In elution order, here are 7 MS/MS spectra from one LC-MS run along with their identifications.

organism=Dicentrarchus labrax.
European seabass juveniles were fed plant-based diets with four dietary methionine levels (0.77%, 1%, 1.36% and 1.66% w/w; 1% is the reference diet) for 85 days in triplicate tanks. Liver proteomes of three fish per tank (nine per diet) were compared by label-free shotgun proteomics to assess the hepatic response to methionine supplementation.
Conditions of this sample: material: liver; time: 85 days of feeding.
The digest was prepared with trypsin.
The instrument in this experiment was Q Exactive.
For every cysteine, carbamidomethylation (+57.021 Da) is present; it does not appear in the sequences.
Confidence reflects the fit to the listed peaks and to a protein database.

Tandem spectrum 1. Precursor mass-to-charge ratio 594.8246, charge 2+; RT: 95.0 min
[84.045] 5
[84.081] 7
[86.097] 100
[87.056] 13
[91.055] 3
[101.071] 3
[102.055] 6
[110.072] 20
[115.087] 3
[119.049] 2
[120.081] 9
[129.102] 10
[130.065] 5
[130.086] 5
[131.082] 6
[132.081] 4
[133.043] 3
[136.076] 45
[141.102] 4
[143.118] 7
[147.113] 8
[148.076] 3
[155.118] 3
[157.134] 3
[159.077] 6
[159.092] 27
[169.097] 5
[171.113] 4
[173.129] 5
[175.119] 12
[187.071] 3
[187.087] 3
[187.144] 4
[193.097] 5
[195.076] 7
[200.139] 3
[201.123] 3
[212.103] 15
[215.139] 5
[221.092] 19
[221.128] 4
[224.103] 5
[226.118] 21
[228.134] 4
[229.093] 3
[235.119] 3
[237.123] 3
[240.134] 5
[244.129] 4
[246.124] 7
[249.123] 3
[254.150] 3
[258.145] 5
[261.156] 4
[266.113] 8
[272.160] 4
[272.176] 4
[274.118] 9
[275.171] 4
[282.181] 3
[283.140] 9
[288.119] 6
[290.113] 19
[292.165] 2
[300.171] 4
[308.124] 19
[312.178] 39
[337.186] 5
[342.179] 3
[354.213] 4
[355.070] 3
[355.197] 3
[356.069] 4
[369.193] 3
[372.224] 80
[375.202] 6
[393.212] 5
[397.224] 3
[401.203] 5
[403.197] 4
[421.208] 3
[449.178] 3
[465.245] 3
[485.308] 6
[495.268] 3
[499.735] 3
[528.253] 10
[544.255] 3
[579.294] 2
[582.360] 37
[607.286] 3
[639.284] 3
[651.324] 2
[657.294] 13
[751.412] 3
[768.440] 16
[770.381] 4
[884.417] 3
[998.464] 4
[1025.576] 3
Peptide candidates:
#1 YGSLWPLPQK (99%)
Formula: C58H85N13O14
Intensity explained: 57%
Neutral mass: 1187.635 Da
Assignments: immonium L/I = 86.097 | y3 = 372.224 | immonium Y = 136.076 | y5 = 582.360 | immonium W = 159.092 | int PQ = 226.118 | b3 = 308.124 | b2 = 221.092 | b3-H2O = 290.113 | y6 = 768.440 | y1-H2O = 129.102 | y1 = 147.113 | immonium K-NH3 = 84.081 | y4 = 485.308 | a2 = 193.097 | y2-NH3 = 258.145 | y1-NH3 = 130.086 | immonium Q-NH3 = 84.045 | a4 = 393.212 | int SL-CO = 173.129 | y2 = 275.171 | b4-H2O = 403.197 | int LW-CO = 272.176 | y3-H2O = 354.213 | int LW = 300.171 | int LWP = 397.224 | int SL = 201.123 | y3-NH3 = 355.197 | y9 = 1025.576 | immonium Q = 101.071 | y6-NH3 = 751.412 | b4 = 421.208 | b5 = 607.286 | a5 = 579.294
Further peaks fit a co-eluting peptide: NPAISWINNLETDHR/3 at m/z 593.96, with y1 = 175.119 | b2 = 212.103 | b3 = 283.140 | y2 = 312.178 | y4 = 528.253 | y5 = 657.294 | y6 = 770.381 | y7 = 884.417 | y8 = 998.464

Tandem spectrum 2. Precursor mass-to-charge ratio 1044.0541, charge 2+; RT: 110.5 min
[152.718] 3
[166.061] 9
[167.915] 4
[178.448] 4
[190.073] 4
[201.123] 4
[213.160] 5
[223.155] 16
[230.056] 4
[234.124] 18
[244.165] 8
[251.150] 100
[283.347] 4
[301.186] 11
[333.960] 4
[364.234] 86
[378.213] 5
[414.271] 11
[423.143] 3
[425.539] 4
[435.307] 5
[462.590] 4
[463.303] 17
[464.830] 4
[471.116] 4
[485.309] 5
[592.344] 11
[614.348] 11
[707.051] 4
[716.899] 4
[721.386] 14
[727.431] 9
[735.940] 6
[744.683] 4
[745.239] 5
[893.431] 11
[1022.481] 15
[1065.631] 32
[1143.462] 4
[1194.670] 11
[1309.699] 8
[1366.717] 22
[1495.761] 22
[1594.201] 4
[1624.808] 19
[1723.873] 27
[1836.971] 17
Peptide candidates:
#1 LHIVEEGDEPAAVIEALGPK (99%)
Formula: C93H151N23O31
Intensity explained: 81%
Neutral mass: 2086.094 Da
Assignments: b2 = 251.150 | b3 = 364.234 | y11 = 1065.631 | y17 = 1723.873 | y15 = 1495.761 | y14 = 1366.717 | y16 = 1624.808 | b4 = 463.303 | y18 = 1836.971 | a2 = 223.155 | b9 = 1022.481 | b6 = 721.386 | b5 = 592.344 | b8 = 893.431 | y3 = 301.186 | y6 = 614.348 | y4 = 414.271 | y12 = 1194.670 | y7 = 727.431 | y2 = 244.165 | y13 = 1309.699 | y5 = 485.309 | a4 = 435.307 | int IV = 213.160

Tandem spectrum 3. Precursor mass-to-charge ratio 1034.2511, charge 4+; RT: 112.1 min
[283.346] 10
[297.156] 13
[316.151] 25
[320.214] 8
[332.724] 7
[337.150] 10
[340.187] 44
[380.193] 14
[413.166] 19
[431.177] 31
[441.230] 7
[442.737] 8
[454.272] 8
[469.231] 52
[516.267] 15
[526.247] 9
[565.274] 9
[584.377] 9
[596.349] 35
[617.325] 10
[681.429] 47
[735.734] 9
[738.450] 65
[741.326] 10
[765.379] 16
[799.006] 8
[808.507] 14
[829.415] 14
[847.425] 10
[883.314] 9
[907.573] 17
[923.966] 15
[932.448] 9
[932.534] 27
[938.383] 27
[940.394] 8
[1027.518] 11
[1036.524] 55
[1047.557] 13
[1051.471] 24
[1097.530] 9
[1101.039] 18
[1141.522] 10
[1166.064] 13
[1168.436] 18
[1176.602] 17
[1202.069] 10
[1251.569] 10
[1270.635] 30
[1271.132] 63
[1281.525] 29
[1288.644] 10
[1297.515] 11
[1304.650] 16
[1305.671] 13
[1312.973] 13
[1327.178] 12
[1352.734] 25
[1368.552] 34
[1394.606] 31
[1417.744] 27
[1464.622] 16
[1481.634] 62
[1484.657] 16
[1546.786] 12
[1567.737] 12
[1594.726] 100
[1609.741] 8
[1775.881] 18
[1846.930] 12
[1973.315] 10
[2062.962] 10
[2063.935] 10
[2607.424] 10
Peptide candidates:
#1 SLDDLDEEENHALLPLEEPQATQELQEDGHGPPQVIK (99%)
Formula: C177H277N47O67
Intensity explained: 66%
Neutral mass: 4132.975 Da
Assignments: b14 = 1594.726 | y7 = 738.450 | y23^2 isotope = 1271.132 | b13 = 1481.634 | y19^2 = 1036.524 | int PLEE = 469.231 | y6 = 681.429 | int PLE = 340.187 | b12 = 1368.552 | b4 = 431.177 | y23^2 = 1270.635 | y13 = 1417.744 | y9 = 932.534 | b3 = 316.151 | b4-H2O = 413.166 | y16 = 1775.881 | y20^2 = 1101.039 | y11 = 1176.602 | y12 = 1304.650 | y14-NH3^2 = 765.379 | b13-NH3 = 1464.622 | y17^2 = 923.966 | y14^3 = 516.267 | int GPPQ = 380.193 | y15-NH3^2 = 829.415 | int PQA = 297.156 | y10 = 1047.557 | y14 = 1546.786 | y17 = 1846.930 | y24^2 = 1327.178 | b11 = 1297.515 | y19-H2O^2 = 1027.518 | b13^2 = 741.326 | b18 = 2062.962 | y23^3 = 847.425 | y5 = 584.377 | b5-H2O = 526.247

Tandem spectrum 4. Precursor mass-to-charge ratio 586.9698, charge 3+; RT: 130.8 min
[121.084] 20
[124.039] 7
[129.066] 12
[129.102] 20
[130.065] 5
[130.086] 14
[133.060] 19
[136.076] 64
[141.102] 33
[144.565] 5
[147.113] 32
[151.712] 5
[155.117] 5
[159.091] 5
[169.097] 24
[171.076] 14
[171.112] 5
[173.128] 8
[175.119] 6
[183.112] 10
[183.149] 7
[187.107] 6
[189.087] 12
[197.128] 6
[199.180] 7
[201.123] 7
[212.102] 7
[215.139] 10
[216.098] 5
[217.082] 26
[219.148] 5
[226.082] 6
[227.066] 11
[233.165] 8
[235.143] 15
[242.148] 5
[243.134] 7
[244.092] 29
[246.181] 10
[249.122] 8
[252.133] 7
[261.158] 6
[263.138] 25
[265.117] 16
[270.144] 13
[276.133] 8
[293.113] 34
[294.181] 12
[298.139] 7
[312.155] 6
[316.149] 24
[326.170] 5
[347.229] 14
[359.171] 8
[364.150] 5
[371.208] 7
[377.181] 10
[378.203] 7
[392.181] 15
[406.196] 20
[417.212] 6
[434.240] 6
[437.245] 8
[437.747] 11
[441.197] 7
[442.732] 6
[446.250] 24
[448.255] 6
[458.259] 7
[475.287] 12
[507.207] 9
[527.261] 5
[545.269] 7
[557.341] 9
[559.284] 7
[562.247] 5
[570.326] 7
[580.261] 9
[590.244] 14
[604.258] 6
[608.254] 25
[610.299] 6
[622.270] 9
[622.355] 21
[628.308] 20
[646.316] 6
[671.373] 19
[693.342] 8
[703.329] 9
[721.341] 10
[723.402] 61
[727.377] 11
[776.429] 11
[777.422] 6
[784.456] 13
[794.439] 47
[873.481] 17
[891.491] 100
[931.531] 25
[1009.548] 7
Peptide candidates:
#1 TDVYELFPATFQTVK (99%)
Formula: C83H123N17O25
Intensity explained: 68%
Neutral mass: 1757.888 Da
Assignments: y8 = 891.491 | immonium Y = 136.076 | y6 = 723.402 | y7 = 794.439 | int YE = 293.113 | int PA-CO = 141.102 | y1 = 147.113 | b2 = 217.082 | b5 = 608.254 | int VY = 263.138 | int PA = 169.097 | b3 = 316.149 | y8^2 = 446.250 | y5 = 622.355 | int YEL = 406.196 | y1-H2O = 129.102 | y8-H2O = 873.481 | int YE-CO = 265.117 | int VY-CO = 235.143 | int VYE = 392.181 | b5-H2O = 590.244 | y1-NH3 = 130.086 | y3 = 347.229 | int PAT = 270.144 | y4 = 475.287 | a2 = 189.087 | y7-H2O = 776.429 | int TFQ = 377.181 | int EL-CO = 215.139 | b6 = 721.341 | y2 = 246.181 | int TV-H2O = 183.112 | int DVYE = 507.207 | a5 = 580.261 | b6-H2O = 703.329 | a6 = 693.342 | int LF-CO = 233.165 | y8-H2O^2 = 437.245 | int TV-CO = 173.128 | int TFQ-H2O = 359.171 | int FQ = 276.133 | int TF = 249.122 | int TV = 201.123 | int EL = 243.134 | y4-NH3 = 458.259 | int PAT-H2O = 252.133 | int PATFQ = 545.269 | b3-H2O = 298.139 | int PATFQT = 646.316 | int FPAT = 417.212 | int LF = 261.158

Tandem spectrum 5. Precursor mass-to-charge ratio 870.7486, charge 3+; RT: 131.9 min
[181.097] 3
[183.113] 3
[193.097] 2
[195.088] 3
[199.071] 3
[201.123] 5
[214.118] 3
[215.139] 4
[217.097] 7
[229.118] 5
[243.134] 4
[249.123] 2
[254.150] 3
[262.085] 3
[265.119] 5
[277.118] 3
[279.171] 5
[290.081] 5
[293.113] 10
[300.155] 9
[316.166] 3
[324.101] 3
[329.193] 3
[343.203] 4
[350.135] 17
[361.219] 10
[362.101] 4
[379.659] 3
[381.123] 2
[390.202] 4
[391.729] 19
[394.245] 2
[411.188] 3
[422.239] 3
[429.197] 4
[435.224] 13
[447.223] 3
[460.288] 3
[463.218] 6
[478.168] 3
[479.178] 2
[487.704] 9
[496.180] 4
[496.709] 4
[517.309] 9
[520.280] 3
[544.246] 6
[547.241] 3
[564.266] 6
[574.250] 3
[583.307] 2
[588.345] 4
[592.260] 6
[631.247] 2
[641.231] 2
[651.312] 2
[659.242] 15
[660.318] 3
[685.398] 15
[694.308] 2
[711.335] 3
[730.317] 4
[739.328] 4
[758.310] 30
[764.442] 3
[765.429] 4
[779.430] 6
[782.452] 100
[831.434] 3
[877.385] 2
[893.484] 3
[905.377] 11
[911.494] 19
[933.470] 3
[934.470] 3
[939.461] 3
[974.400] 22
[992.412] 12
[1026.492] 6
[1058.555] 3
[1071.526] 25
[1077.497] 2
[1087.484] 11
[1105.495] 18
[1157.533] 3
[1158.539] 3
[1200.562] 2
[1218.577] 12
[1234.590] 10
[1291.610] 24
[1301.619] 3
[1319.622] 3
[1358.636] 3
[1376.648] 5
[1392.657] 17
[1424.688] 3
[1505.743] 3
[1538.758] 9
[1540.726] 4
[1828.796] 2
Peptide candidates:
#1 HGGEDYVFSLLTGYCEPPAGVSVR (99%)
Formula: C116H172N30O37S
Intensity explained: 73%
Neutral mass: 2609.224 Da
Assignments: y8 = 782.452 | b7 = 758.310 | y10 = 1071.526 | y12 = 1291.610 | b9-H2O = 974.400 | y9 = 911.494 | y8^2 = 391.729 | b10 = 1105.495 | y13 = 1392.657 | y7 = 685.398 | b6 = 659.242 | int LTGY = 435.224 | b9 = 992.412 | b11 = 1218.577 | b8 = 905.377 | b10-H2O = 1087.484 | y3 = 361.219 | y11 = 1234.590 | b9-H2O^2 = 487.704 | y5 = 517.309 | b10-H2O^2 = 544.246 | int CE = 290.081 | b13 = 1376.648 | int SL = 201.123 | y7^2 = 343.203 | y6 = 588.345 | b5 = 496.180 | int LT = 215.139 | b9^2 = 496.709 | a7 = 730.317 | y8-NH3 = 765.429 | b12 = 1319.622 | b2 = 195.088 | b5-H2O = 478.168 | y14 = 1505.743 | y4 = 460.288 | int SL-H2O = 183.113 | int PPAGV = 422.239 | b13-H2O = 1358.636 | int CE-CO = 262.085 | int YC = 324.101 | b12^2 = 660.318 | y8-H2O = 764.442 | b7^2 = 379.659 | y9-H2O = 893.484 | b12-H2O = 1301.619 | b12-H2O^2 = 651.312 | a10 = 1077.497 | b6-H2O = 641.231 | b16 = 1828.796 | a6 = 631.247 | b11-H2O = 1200.562 | int GYC = 381.123 | a8 = 877.385

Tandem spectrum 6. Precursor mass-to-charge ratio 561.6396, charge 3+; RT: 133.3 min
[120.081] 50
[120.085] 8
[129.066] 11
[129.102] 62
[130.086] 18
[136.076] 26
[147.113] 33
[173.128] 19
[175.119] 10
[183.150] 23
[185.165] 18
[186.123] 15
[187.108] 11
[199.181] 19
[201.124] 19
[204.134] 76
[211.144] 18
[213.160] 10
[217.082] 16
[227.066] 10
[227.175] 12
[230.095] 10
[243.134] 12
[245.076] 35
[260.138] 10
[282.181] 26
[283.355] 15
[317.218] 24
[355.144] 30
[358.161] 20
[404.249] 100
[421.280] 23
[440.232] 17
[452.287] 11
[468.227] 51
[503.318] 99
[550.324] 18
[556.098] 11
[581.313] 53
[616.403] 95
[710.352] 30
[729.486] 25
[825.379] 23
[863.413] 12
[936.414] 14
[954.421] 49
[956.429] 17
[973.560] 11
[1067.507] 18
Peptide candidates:
#1 CPPLLEDELLVSIGK (95%)
Formula: C75H127N17O24S
Intensity explained: 84%
Neutral mass: 1681.897 Da
Assignments: y4 = 404.249 | y5 = 503.318 | y6 = 616.403 | y2 = 204.134 | y1-H2O = 129.102 | b5 = 581.313 | b4 = 468.227 | b8 = 954.421 | int ED = 245.076 | y1 = 147.113 | b3 = 355.144 | b6 = 710.352 | y7 = 729.486 | y3 = 317.218 | int PPLL = 421.280 | b7 = 825.379 | int PL-CO = 183.150 | int LED = 358.161 | int SI-CO = 173.128 | int LL-CO = 199.181 | int SI = 201.124 | int PPLLE = 550.324 | b9 = 1067.507 | y1-NH3 = 130.086 | int PL = 211.144 | int LV-CO = 185.165 | a4 = 440.232 | int ED-CO = 217.082 | y2-H2O = 186.123 | b8-H2O = 936.414 | int LE = 243.134 | int LL = 227.175 | y2-NH3 = 187.108 | y9 = 973.560 | int ED-H2O = 227.066 | int LV = 213.160 | a2 = 230.095

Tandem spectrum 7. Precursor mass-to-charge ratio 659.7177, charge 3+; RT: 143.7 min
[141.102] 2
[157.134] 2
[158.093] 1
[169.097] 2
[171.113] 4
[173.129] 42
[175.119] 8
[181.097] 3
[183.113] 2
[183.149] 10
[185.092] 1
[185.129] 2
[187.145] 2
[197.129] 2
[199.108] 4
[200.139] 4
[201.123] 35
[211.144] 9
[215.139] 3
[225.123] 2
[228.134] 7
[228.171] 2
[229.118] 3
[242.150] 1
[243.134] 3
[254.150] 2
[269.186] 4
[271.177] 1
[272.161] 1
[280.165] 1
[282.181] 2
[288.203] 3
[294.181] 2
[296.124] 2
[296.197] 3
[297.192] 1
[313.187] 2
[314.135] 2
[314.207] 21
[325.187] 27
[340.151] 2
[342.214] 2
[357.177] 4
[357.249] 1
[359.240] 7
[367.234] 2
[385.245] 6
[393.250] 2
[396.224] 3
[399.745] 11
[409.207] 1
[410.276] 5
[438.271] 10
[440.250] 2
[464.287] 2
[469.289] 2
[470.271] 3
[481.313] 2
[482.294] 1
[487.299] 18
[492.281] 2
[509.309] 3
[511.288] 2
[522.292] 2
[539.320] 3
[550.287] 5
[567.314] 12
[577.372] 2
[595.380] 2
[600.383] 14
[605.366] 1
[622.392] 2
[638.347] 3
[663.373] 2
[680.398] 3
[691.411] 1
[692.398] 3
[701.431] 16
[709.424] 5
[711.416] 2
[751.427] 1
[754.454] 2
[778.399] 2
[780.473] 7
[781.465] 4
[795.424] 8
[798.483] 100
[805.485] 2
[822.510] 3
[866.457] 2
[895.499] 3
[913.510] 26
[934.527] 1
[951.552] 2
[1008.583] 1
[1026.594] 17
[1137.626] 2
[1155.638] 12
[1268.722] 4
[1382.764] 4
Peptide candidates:
#1 SLLAPLNLEIDPTIQAIR (99%)
Formula: C89H153N23O27
Intensity explained: 89%
Neutral mass: 1976.131 Da
Assignments: y7 = 798.483 | a2 = 173.129 | b2 = 201.123 | int PLN = 325.187 | y8 = 913.510 | b3 = 314.207 | y4 = 487.299 | y9 = 1026.594 | y6 = 701.431 | y5 = 600.383 | int PLNLE = 567.314 | y10 = 1155.638 | y7^2 = 399.745 | int PLNL = 438.271 | int PL-CO = 183.149 | int PL = 211.144 | y1 = 175.119 | y7-H2O = 780.473 | int LN = 228.134 | y3 = 359.240 | b4 = 385.245 | b7 = 709.424 | int PT = 199.108 | int PT-CO = 171.113 | int NLE = 357.177 | int LN-CO = 200.139 | y12 = 1382.764 | y11 = 1268.722 | b8 = 822.510 | int PLNLEI = 680.398 | int LE = 243.134 | int ID = 229.118 | y2 = 288.203 | b7-NH3 = 692.398 | int TI = 215.139 | b3-H2O = 296.197 | int APLN = 396.224 | int PT-H2O = 181.097 | y8-H2O = 895.499 | y4-NH3 = 470.271 | b5-H2O = 464.287 | y10-H2O = 1137.626 | int TI-H2O = 197.129 | int PTIQA = 511.288 | int LA = 185.129 | b9 = 951.552 | b2-H2O = 183.113 | b4-H2O = 367.234 | int PTIQ = 440.250 | int AP = 169.097 | b8-NH3 = 805.485 | int IQA = 313.187 | int LA-CO = 157.134 | int LAP = 282.181 | b6-H2O = 577.372 | y3-NH3 = 342.214 | int DPT-H2O = 296.124 | int AP-CO = 141.102 | int LE-H2O = 225.123 | int TI-CO = 187.145 | int DPT = 314.135 | b6 = 595.380 | y4-H2O = 469.289 | int IQ = 242.150 | a4 = 357.249 | b5 = 482.294 | y9-H2O = 1008.583 | b7-H2O = 691.411 | b9-NH3 = 934.527 | y1-NH3 = 158.093 | y2-NH3 = 271.177